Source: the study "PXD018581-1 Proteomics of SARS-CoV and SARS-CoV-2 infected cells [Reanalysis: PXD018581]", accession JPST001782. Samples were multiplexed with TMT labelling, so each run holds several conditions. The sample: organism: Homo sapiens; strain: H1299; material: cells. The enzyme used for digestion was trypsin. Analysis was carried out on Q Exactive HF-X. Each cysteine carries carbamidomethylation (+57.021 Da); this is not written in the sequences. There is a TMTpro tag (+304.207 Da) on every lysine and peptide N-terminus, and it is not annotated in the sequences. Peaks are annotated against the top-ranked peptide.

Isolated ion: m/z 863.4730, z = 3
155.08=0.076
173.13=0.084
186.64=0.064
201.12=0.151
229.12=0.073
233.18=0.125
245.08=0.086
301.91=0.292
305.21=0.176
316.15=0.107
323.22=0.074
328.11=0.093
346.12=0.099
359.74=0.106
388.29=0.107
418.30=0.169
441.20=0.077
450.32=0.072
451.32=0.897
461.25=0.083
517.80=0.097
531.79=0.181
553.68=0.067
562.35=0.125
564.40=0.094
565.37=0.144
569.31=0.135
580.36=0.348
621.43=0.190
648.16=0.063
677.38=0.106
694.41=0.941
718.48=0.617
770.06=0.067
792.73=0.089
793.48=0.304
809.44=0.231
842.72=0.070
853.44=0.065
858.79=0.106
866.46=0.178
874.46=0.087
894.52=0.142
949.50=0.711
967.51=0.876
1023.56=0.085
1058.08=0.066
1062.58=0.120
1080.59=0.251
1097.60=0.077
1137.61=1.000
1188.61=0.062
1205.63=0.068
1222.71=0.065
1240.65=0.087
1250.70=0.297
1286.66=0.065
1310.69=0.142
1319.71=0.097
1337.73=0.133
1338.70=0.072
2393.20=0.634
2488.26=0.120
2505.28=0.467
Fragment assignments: 173.13 (IS-CO internal), 201.12 (IS internal), 229.12 (LD internal), 245.08 (ED internal), 305.21 (tag ion), 316.15 (SLD internal), 328.11 (DET-H2O internal), 346.12 (DET internal), 418.30 (b1), 451.32 (y1), 562.35 (y2-H2O), 565.37 (b2), 580.36 (y2), 677.38 (y3-NH3), 694.41 (b3), 793.48 (y4), 809.44 (b4), 866.46 (b5), 894.52 (y5), 949.50 (b6-H2O), 967.51 (b6), 1023.56 (y6), 1062.58 (b7-H2O), 1080.59 (b7), 1137.61 (b8), 1250.70 (b9), 1319.71 (b10-H2O), 1337.73 (b10), 1338.70 (y9)
Best candidate: LFEDGTLGISLDETVNEK
P(correct): 99%
Other contenders: none
Theoretical neutral mass: 2587.3878 Da | Mass error: +3.6 ppm | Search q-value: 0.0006 | Residues the ladder does not order: L11-D12, V15-N16